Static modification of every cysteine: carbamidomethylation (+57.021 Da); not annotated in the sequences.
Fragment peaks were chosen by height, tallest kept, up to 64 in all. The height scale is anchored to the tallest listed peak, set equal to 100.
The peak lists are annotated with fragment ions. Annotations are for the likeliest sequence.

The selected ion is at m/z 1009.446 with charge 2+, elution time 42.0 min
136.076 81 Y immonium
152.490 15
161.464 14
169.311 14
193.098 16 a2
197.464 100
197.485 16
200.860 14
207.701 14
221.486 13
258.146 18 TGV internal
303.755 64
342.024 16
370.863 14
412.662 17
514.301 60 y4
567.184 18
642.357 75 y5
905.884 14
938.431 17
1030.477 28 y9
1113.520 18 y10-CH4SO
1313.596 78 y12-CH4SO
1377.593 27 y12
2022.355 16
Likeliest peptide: YGYTGVAEM(ox)SEGDQPLER, probability 0.60; or none of these, probability 0.40

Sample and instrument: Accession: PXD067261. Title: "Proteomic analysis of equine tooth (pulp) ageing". Taxonomy: Equus caballus. Sample conditions: material: dental pulp of cheek tooth; extract: guanidine hydrochloride extract. Peptides were generated by digestion with trypsin. The instrument was Q Exactive HF.